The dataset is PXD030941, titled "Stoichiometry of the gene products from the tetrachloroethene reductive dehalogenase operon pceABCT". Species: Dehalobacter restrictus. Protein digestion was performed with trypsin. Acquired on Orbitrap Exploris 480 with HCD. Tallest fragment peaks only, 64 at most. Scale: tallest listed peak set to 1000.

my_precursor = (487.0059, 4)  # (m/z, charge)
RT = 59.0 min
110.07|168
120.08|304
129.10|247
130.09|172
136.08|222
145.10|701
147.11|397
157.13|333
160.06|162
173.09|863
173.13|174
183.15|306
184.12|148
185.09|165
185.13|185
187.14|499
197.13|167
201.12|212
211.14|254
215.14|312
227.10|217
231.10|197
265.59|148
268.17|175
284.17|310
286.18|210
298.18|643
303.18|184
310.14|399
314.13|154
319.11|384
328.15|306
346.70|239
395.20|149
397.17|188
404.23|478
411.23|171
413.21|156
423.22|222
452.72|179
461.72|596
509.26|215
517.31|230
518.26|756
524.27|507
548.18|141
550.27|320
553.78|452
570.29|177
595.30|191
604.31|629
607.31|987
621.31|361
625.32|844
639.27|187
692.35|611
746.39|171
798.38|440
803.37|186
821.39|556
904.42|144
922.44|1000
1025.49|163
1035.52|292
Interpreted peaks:
* 147.11 = y1 +K
* 284.17 = y2 +H
* 413.21 = y3 +E
* 550.27 = y4 +H
* 621.31 = y5 +A
* 692.35 = y6 +A
* 821.39 = y7 +E
* 922.44 = y8 +T
* 461.72 = y8(2+)
* 1035.52 = y9 +L
* 518.26 = y9(2+)
* 553.78 = y10(2+) +A
* 604.31 = y11(2+) +T
* 211.14 = b2 +PL
* 298.18 = b3 +S
* 524.27 = b5 +PE
* 625.32 = b6 +T
* 129.10 = y1-H2O
* 130.09 = y1-NH3
* 395.20 = y3-H2O
* 803.37 = y7-H2O
* 904.42 = y8-H2O
* 452.72 = y8-H2O(2+)
* 509.26 = y9-H2O(2+)
* 595.30 = y11-H2O(2+)
* 607.31 = b6-H2O
* 183.15 = a2
* 145.10 = internal-TA-CO
* 157.13 = internal-AL-CO
* 173.09 = internal-TA
* 173.13 = internal-LS-CO
* 185.09 = internal-SP
* 185.13 = internal-AL
* 187.14 = internal-TI-CO
* 197.13 = internal-TI-H2O
* 201.12 = internal-LS
* 215.14 = internal-TI
* 227.10 = internal-PE
* 231.10 = internal-ET
* 268.17 = internal-ITA-H2O
* 286.18 = internal-ITA
* 310.14 = internal-PET-H2O
* 314.13 = internal-SPE
* 328.15 = internal-PET
* 110.07 = imm. H
Candidate: PLSPETITALTEAAHEHK
Match confidence: 99%
Could also be: nothing close
PTMs: none | Chemical formula: C85H137N23O29 | Precursor mass error: -0.4 ppm | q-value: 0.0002 | Source protein: Amidohydrolase family protein (GQ588_06805, A0A857DLQ2) | Position in protein: 84-101 | Organism: Dehalobacter restrictus | Precursor neutral mass: 1943.994 Da